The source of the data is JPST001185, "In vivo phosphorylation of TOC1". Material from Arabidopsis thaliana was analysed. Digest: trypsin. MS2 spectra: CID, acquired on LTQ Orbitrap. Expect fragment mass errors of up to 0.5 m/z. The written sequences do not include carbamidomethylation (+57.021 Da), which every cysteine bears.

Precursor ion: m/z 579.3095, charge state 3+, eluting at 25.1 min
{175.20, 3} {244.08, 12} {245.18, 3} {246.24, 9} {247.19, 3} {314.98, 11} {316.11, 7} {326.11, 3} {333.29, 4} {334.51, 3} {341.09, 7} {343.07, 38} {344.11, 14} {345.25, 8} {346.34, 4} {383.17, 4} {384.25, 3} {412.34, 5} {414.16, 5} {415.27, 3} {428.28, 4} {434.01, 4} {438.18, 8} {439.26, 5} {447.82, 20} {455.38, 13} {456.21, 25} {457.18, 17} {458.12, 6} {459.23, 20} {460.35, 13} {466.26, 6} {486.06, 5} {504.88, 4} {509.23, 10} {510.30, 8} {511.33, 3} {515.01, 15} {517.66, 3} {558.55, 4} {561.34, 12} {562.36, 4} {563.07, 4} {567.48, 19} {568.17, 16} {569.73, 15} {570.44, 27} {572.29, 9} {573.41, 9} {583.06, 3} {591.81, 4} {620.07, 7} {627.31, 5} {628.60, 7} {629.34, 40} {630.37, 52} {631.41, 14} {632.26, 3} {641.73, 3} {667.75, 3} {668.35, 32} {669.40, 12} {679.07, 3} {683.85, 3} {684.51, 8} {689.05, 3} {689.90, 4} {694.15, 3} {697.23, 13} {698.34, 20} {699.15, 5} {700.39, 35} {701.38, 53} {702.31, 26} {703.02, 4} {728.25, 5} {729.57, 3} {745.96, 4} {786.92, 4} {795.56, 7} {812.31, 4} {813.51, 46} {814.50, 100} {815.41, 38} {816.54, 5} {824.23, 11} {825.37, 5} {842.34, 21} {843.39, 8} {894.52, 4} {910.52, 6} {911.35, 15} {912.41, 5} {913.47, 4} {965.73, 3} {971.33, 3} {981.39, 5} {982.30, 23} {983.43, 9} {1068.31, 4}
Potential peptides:
- RQAVVNPENTFFSVK (prob. 95%)
Formula: C78H122N22O23
Monoisotopic mass: 1734.9053 Da
Explained intensity: 13%
Bonds covered: 7 of 14
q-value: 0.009
Order not shown by the fragments: R1-V4, P7-E8, N9-T10, V14-K15
Ion assignments: 246.24 y2, 333.29 y3, 438.18 b4-NH3, 447.82 b8(2+), 455.38 b4, 573.41 precursor-H2O(3+), 591.81 y10(2+), 627.31 y5, 668.35 b6, 669.40 b6 iso1, 842.34 y7, 843.39 y7 iso1, 894.52 b8